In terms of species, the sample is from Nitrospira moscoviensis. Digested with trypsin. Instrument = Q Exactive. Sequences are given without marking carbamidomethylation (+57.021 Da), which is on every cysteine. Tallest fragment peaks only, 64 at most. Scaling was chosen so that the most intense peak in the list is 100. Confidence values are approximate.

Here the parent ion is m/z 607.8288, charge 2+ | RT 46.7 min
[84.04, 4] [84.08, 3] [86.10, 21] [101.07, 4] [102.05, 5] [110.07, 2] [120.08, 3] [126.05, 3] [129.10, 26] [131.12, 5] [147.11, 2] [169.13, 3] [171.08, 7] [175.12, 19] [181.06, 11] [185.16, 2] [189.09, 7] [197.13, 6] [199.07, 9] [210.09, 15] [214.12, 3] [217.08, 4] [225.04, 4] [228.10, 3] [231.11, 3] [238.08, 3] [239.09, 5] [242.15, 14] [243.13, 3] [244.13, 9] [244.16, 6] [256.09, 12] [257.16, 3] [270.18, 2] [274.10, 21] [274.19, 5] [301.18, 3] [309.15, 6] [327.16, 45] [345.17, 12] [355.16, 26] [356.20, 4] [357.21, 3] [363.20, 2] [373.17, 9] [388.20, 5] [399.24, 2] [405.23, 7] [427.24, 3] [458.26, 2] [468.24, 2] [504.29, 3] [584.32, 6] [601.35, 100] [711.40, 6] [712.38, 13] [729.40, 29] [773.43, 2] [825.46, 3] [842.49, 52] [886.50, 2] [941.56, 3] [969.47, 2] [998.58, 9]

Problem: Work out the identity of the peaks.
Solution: 175.12 -> y1 +R, 274.19 -> y2 +V, 405.23 -> y3 +M, 504.29 -> y4 +V, 601.35 -> y5 +P, 301.18 -> y5^2, 729.40 -> y6 +Q, 842.49 -> y7 +L, 941.56 -> y8 +V, 998.58 -> y9 +G, 217.08 -> b2 +ES, 274.10 -> b3 +G, 373.17 -> b4 +V, 257.16 -> y2-NH3, 388.20 -> y3-NH3, 584.32 -> y5-NH3, 712.38 -> y6-NH3, 825.46 -> y7-NH3, 199.07 -> b2-H2O, 256.09 -> b3-H2O, 355.16 -> b4-H2O, 468.24 -> b5-H2O, 102.05 -> a1, 189.09 -> a2, 345.17 -> a4, 169.13 -> internal-PV-CO, 197.13 -> internal-PV, 231.11 -> internal-VM, 242.15 -> internal-LQ, 244.13 -> internal-SGV, 270.18 -> internal-GVL, 357.21 -> internal-SGVL, 427.24 -> internal-PVMV, 84.04 -> imm(E-H2O), 86.10 -> imm(L/I), 101.07 -> imm(Q)

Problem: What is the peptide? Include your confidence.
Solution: ESGVLQPVMVR
Assignment confidence: very strong